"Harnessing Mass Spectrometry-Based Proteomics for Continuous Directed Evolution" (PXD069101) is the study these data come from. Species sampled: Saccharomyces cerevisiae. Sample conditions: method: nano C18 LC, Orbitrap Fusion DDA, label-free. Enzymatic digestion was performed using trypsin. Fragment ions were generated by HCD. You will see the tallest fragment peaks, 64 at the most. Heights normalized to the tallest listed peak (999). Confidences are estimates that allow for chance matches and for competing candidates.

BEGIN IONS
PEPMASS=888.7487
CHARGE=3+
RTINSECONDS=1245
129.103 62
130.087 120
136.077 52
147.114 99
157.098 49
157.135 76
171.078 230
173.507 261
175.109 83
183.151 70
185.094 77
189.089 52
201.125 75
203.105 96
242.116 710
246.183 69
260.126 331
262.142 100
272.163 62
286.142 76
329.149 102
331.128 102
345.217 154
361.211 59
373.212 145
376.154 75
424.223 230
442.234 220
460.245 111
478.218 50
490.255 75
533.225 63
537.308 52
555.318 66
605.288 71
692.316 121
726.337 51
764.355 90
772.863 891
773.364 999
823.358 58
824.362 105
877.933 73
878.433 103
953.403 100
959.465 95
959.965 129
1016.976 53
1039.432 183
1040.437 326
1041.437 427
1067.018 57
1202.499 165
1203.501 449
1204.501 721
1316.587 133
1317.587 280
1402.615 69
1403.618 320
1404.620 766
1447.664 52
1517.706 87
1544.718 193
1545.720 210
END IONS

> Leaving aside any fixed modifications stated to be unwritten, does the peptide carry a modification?
No, none.

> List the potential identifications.
TTTNDVDYPIPPNHEMIFTTDDK (prob. 0.99)

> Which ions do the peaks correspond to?
y1-H2O 129.103, y1-NH3 130.087, Y immonium 136.077, y1 147.114, a2 175.109, b2-H2O 185.094, y3++ 189.089, b2 203.105, y2 262.142, b3-H2O 286.142, NDV internal 329.149, TND internal 331.128, DYP internal 376.154, y4 478.218, b5 533.225, y6 726.337, y13-NH3++ 764.355, y13++ 772.863, y13++ isotope 773.364, y15++ 877.933, y15++ isotope 878.433, y16++ 959.465, y16++ isotope 959.965, y17++ 1016.976, y12 1447.664, y13 1544.718, y13 isotope 1545.720

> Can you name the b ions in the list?
b2 and b5.

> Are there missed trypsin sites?
Zero missed sites.

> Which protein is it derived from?
Pyruvate kinase 1 (CDC19, P00549), residues 94 to 116.

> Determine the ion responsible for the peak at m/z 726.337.
Identity of m/z 726.337: y6 - the last 6 residues (FTTDDK), charge 1+.